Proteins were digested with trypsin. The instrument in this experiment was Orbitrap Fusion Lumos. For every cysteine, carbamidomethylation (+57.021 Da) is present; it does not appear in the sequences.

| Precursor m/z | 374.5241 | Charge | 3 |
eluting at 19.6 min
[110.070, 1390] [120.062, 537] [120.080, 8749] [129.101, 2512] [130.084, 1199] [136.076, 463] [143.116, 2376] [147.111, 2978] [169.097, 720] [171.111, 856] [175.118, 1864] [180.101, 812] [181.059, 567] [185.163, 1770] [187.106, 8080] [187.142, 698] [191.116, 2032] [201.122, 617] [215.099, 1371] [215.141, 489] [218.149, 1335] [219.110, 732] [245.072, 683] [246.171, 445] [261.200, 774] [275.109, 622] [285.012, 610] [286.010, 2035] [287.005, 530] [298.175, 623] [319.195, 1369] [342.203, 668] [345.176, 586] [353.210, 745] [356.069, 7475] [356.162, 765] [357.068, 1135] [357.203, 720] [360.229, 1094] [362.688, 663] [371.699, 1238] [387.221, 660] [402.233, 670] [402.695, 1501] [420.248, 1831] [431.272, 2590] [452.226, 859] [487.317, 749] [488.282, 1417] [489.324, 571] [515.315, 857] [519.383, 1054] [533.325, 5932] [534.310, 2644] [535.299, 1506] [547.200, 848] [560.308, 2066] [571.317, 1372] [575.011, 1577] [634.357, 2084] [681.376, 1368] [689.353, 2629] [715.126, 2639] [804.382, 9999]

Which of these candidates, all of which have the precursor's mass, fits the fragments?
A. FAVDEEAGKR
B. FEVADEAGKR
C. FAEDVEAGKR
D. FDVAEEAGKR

Candidate A.

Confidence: 99%
Explained peaks: 120.080 (immonium F) | 175.118 (y1) | 191.116 (a2) | 219.110 (b2) | 345.176 (y6++) | 360.229 (y3) | 402.695 (y7++) | 431.272 (y4) | 452.226 (y8++) | 560.308 (y5) | 689.353 (y6) | 804.382 (y7)